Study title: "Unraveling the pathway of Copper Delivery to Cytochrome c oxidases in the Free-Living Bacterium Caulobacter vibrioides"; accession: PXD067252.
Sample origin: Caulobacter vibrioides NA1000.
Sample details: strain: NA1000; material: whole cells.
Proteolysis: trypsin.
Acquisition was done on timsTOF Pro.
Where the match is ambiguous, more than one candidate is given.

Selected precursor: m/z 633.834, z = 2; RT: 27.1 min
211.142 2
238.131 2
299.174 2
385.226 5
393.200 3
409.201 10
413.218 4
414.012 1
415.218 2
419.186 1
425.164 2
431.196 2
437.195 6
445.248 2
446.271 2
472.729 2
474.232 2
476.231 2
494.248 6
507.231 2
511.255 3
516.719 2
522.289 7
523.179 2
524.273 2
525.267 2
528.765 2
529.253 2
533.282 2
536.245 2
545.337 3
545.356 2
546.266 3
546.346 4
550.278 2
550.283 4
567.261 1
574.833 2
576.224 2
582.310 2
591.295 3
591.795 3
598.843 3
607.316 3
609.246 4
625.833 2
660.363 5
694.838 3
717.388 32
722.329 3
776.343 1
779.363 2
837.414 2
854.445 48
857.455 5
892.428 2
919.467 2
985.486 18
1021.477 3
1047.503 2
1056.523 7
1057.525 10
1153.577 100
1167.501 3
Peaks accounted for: {"446.271": "y4", "545.337": "y5", "660.363": "y6", "717.388": "y7", "854.445": "y8", "985.486": "y9", "1056.523": "y10", "528.765": "y10(2+)", "1153.577": "y11", "211.142": "b2", "413.218": "b4", "550.283": "b5", "722.329": "b7", "837.414": "y8-NH3", "385.226": "a4", "522.289": "a5", "437.195": "internal-PAMH", "609.246": "internal-PAMHGD"}
Matches:
1. IPAMHGDVTGLR - 50%
2. LPAMHGDVTGLR - 50%
Leucine and isoleucine cannot be told apart here.
Observed mass: 1265.653 Da